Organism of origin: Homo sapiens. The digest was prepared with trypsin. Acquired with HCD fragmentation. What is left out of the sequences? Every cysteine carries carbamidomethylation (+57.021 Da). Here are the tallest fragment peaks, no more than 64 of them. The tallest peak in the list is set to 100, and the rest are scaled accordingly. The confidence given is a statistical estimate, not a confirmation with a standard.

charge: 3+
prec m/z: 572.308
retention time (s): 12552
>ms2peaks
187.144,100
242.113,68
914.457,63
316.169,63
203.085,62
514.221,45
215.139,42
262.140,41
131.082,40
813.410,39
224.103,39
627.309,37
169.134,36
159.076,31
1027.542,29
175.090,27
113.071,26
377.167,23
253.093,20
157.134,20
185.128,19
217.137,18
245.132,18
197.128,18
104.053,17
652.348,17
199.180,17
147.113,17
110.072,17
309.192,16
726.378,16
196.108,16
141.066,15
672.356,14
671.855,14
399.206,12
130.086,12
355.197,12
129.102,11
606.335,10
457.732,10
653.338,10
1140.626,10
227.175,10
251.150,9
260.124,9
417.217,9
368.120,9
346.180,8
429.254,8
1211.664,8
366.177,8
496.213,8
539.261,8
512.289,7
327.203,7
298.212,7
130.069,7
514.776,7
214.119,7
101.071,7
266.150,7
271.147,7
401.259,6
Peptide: GTTIMALLTSVLHDDK, probability 99%
Chemical formula: C74H127N19O25S | Calculated mass: 1713.8971 Da | Bond coverage: 14 of 15 | Order not fixed by the main ion series: G1-T2
Peak identities:
mz,ion
104.053,M immonium
110.072,H immonium
129.102,y1-H2O
130.086,y1-NH3
131.082,a2
141.066,b2-H2O
147.113,y1
157.134,int(AL-CO)
159.076,b2
175.090,int(MA-CO)
185.128,int(AL)
187.144,int(TI-CO)
197.128,int(TI-H2O)
199.180,int(LL-CO)
203.085,int(MA)
215.139,int(TI)
217.137,int(IM-CO)
227.175,int(LL)
242.113,b3-H2O
245.132,int(IM)
251.150,int(LH)
253.093,int(HD)
260.124,b3
262.140,y2
298.212,int(ALL)
316.169,int(IMA)
346.180,int(TIM)
355.197,b4-H2O
366.177,int(LHD)
368.120,int(HDD)
377.167,y3
417.217,int(TIMA)
429.254,int(IMAL)
457.732,y8 2+
496.213,y4-H2O
514.221,y4
606.335,y11 2+
627.309,y5
671.855,y12 2+
672.356,y12 2+ M+1
726.378,y6
813.410,y7
914.457,y8
1027.542,y9
1140.626,y10
1211.664,y11